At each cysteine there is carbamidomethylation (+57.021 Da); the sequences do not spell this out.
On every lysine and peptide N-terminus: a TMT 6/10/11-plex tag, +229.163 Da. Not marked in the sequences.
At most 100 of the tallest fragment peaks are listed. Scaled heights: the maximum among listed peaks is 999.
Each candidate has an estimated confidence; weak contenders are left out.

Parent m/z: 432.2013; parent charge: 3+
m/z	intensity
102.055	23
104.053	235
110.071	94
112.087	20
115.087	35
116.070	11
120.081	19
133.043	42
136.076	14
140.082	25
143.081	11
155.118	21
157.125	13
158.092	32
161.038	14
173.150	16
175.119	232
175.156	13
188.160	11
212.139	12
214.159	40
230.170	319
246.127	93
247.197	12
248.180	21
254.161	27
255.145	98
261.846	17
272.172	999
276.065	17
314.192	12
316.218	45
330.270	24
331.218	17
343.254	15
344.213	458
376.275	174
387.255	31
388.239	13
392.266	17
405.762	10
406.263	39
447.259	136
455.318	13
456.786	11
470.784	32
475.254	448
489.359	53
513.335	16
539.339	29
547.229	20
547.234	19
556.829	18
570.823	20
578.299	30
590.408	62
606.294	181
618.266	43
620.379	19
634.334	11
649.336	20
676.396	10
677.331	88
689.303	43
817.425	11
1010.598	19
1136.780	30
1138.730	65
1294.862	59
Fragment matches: 175.119 = y1; 272.172 = y2; 547.229 = y4; 618.266 = y5; 689.303 = y6; 344.213 = b1; 475.254 = b2; 606.294 = b3; 677.331 = b4; 158.092 = y1-NH3; 254.161 = y2-H2O; 255.145 = y2-NH3; 316.218 = a1; 447.259 = a2; 578.299 = a3; 649.336 = a4; 115.087 = internal AA-CO; 143.081 = internal AA; 276.065 = internal CD; 104.053 = Imm-M; 112.087 = Imm-R-NH3; 133.043 = Imm-C(cam); 230.170 = whole tag
Sequences that fit:
#1 NMMAACDPR: 99%
Mods: only the fixed ones | Formula: C48[13C]4H88N15[15N]O16S3 | Monoisotopic mass: 1293.5831 Da | Explained intensity: 73% | Neutral mass: 1293.582 Da | Order not fixed by the main ion series: C6-D7

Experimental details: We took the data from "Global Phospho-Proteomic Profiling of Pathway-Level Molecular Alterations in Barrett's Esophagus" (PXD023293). Sample origin: Homo sapiens. Experimental condition: material: esophageal biopsy; multiplexed: Barrett's esophagus, paired adjacent normal and non-Barrett's control biopsies. The digest was prepared with trypsin. Instrument = Q Exactive HF-X. Fragment m/z values are singly charged equivalents where a charge could be assigned, and as recorded otherwise.